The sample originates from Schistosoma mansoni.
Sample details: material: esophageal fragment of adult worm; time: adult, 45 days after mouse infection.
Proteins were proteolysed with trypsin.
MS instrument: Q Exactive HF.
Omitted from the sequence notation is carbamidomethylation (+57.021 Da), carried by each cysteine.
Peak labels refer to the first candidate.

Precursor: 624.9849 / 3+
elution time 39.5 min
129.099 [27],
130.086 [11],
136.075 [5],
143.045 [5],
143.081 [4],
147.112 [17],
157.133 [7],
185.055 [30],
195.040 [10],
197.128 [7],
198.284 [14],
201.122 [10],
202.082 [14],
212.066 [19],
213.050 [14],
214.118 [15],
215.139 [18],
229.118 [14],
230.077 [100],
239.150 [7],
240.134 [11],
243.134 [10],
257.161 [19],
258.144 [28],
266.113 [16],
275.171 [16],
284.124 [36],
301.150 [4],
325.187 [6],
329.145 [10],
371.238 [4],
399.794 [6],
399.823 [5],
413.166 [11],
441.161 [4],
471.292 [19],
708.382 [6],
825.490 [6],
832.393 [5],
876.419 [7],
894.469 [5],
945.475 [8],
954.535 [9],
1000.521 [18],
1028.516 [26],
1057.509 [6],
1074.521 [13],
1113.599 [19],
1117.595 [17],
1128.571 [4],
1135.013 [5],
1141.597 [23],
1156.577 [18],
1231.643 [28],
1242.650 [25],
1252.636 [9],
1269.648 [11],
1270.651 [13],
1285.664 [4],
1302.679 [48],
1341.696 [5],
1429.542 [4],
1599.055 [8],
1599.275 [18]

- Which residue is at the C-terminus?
  Lysine, K.

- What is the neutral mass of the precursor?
  1871.933 Da, calculated as (m/z − 1.00728) × 3.

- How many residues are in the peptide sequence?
  Residue count: 16.

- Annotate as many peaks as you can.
  147.112	y1 +K
275.171	y2 +Q
471.292	y4 +PV
825.490	y7 +RPT
954.535	y8 +E
1117.595	y9 +Y
1231.643	y10 +N
1302.679	y11 +A
708.382	y12 2+ +L
230.077	b2 +DN
329.145	b3 +V
130.086	y1-NH3
257.161	y2-H2O
258.144	y2-NH3
212.066	b2-H2O
213.050	b2-NH3
441.161	b4-NH3
202.082	a2
301.150	a3
197.128	int PV
201.122	int VE-CO
214.118	int NV
215.139	int EL-CO
229.118	int VE
243.134	int EL
325.187	int PVQ
136.075	immonium Y

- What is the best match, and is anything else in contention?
  DNVELANYERPTPVQK
How sure: confident

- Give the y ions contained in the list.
  y1, y2, y4, y7, y8, y9, y10, y11 and y12.

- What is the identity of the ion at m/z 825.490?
  Ion: y7. m/z: 825.490. Corresponds to the last 7 residues (RPTPVQK), charge 1+.

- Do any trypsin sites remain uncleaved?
  None were missed.

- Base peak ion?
  m/z 230.077 = b2; the first 2 residues (DN), charge 1+.